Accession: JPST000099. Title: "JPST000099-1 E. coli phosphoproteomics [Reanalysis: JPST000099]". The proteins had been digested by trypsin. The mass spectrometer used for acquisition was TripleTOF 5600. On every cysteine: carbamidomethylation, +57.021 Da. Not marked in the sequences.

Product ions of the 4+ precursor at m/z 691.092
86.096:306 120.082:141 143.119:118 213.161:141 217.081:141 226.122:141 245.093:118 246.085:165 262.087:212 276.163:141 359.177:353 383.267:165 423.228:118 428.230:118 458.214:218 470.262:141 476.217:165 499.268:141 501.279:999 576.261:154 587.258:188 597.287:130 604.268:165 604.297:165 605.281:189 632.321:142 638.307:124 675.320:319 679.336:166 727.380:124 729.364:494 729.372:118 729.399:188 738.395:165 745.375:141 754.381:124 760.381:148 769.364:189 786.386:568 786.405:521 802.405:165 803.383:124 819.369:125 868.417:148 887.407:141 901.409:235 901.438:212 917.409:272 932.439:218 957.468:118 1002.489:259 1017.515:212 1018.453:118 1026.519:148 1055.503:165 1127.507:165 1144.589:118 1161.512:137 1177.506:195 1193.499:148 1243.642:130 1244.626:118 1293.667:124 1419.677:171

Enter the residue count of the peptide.
It contains 27 residues.

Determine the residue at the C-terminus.
R, arginine.

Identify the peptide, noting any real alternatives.
#1 NM[Oxidation]ITGAAQM[Oxidation]DGAILVVAATDGPMPQTR (confident, 98%)

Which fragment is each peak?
[(86.096, "L/I immonium"), (262.087, "b2"), (276.163, "y2"), (383.267, "internal LVVA"), (458.214, "b4-H2O"), (476.217, "b4"), (501.279, "y4"), (587.258, "b6-NH3"), (604.268, "b6"), (632.321, "y5"), (675.320, "b7"), (729.372, "y6"), (769.364, "y7-NH3"), (786.386, "y7"), (803.383, "b8"), (901.409, "y8"), (1055.503, "y10-H2O"), (1127.507, "y11-NH3"), (1193.499, "b12"), (1419.677, "b14")]

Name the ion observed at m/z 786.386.
The m/z 786.386 peak is y7, meaning the last 7 residues (GPMPQTR), charge 1+.